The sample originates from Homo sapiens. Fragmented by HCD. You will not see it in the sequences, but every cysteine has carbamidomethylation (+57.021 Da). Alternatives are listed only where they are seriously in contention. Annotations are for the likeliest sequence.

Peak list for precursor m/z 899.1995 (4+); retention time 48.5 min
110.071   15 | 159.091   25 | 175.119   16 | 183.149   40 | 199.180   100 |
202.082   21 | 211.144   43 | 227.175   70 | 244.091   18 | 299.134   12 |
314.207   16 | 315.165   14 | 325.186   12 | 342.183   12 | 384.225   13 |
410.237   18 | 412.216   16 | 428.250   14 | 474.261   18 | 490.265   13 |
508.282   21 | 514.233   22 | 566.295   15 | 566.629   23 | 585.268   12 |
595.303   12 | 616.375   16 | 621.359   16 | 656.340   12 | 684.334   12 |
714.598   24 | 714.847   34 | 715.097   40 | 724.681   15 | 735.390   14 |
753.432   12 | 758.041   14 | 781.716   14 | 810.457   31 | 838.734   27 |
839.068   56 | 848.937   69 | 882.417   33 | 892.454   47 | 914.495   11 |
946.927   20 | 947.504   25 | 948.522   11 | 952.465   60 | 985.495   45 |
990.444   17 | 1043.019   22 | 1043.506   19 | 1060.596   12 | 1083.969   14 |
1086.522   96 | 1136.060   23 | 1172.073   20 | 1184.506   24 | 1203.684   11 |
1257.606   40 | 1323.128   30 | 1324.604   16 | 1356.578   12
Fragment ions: 110.071 imm. H; 159.091 imm. W; 175.119 y1+; 183.149 internal PL-CO; 199.180 internal LL-CO; 202.082 internal SN; 211.144 internal PL; 227.175 internal LL; 244.091 internal GDA; 299.134 internal SNP; 314.207 internal LLS; 315.165 internal LSN; 325.186 internal NPL; 342.183 internal PLM; 410.237 b7-NH3++; 412.216 internal LSNP; 428.250 internal LLSN; 474.261 y8++; 490.265 y13+++; 514.233 internal PLMGD; 566.295 y15+++; 566.629 y15+++ iso1; 585.268 internal PLMGDA; 595.303 y16+++; 616.375 y5+; 724.681 y19+++; 753.432 y6+; 810.457 y7+; 838.734 y23+++; 839.068 y23+++ iso1; 848.937 y15++; 882.417 y24+++; 892.454 y16++; 947.504 y8+; 952.465 y26+++; 985.495 y17++; 1043.019 y18++; 1060.596 y9+; 1086.522 y19++; 1136.060 y20++; 1257.606 y23++; 1323.128 y24++
Candidates:
1. [Acetyl]-IRLLSNPLMGDAVSDWSPMHEAAIHGHQLSLR - high, 90%
Calculated monoisotopic mass: 3592.8031 Da
Explained intensity: 76%
Cleavages seen: 16 of 31
Species: Homo sapiens
Observed mass: 3592.769 Da